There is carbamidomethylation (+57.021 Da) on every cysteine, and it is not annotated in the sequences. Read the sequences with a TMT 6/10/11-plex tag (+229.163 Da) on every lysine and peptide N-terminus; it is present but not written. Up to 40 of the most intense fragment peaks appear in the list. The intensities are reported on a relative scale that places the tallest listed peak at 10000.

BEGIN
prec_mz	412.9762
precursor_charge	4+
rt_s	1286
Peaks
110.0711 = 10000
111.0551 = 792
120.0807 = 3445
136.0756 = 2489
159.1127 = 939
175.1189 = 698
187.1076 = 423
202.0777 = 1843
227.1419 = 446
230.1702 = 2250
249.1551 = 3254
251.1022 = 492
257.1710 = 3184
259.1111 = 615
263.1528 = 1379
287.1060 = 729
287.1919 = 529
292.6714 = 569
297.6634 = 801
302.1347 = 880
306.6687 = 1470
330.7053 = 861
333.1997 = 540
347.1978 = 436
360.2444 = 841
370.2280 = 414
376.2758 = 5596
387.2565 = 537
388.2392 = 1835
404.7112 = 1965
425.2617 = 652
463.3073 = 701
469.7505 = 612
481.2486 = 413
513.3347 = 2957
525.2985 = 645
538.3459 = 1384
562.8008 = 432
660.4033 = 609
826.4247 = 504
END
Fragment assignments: H immonium (110.0711) | F immonium (120.0807) | Y immonium (136.0756) | SV-CO internal (159.1127) | SV internal (187.1076) | cleaved tag (230.1702) | y(2)++ (257.1710) | b(3)++ (263.1528) | b(1)+ (287.1919) | b(4)-H2O++ (297.6634) | SVD internal (302.1347) | b(4)++ (306.6687) | y(3)++ (330.7053) | b(5)-H2O++ (347.1978) | a(2)+ (360.2444) | b(2)-H2O+ (370.2280) | y(1)+ (376.2758) | b(2)+ (388.2392) | b(6)-H2O++ (404.7112) | y(5)++ (469.7505) | y(2)+ (513.3347) | b(3)+ (525.2985) | y(7)++ (562.8008) | y(3)+ (660.4033) | b(6)+ (826.4247)
Sequences that fit:
1. GTHSVDYFHK (almost certain)
Modified residues: only the fixed ones; Theoretical neutral mass: 1647.8775 Da; Explained intensity: 77%

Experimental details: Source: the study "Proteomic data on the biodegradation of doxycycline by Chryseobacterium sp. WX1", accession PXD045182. The specimen is from Chryseobacterium sp. P567. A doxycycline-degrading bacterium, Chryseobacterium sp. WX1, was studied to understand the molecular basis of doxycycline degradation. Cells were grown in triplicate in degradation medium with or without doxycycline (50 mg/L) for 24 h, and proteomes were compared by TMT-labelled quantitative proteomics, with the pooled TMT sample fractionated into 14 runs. Sample details: strain: WX1; material: cells; time: 24 h; medium: doxycycline degradation medium. Protease used: trypsin. The instrument was Orbitrap Exploris 480, and the fragmentation method was HCD.